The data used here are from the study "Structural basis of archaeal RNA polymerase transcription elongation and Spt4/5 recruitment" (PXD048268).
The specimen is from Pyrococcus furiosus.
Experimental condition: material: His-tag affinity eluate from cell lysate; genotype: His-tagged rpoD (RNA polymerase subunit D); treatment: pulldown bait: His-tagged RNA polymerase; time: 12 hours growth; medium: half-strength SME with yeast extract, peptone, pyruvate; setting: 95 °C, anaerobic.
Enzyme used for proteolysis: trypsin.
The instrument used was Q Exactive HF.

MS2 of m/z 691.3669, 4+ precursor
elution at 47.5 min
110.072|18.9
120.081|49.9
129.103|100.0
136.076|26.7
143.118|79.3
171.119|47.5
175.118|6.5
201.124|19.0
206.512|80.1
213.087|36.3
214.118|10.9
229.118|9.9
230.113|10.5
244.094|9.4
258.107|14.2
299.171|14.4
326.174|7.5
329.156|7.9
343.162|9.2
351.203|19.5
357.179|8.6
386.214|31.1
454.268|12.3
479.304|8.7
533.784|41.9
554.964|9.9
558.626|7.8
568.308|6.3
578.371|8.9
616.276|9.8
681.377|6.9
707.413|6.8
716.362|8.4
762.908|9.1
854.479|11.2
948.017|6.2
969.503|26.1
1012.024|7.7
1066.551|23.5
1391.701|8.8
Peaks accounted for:
| m/z | ion |
|---|---|
| 120.081 | immonium F |
| 129.103 | y1-H2O |
| 143.118 | a2 |
| 299.171 | b3 |
| 326.174 | PDI internal |
| 343.162 | VNE internal |
| 351.203 | y3 |
| 357.179 | QEV internal |
| 454.268 | IKPD internal |
| 479.304 | y4 |
| 533.784 | y9^2 |
| 578.371 | y5 |
| 707.413 | y6 |
| 716.362 | PDFEVK internal |
| 854.479 | y7 |
| 969.503 | y8 |
| 1012.024 | y18^2 |
| 1066.551 | y9 |
| 1391.701 | y12 |
First choice: GLQEVVNEFGGIKPDIPDFEVKFGK - 90%
Modified residues: none; Formula: C128H196N30O38; Mass error: +2.1 ppm; Intensity explained: 54%; Bond coverage: 10 of 24; Species: Pyrococcus furiosus; Observed mass: 2761.438 Da; Order taken from the database: G1-Q3, E4-N7, E8-K13, P14-I16, F23-K25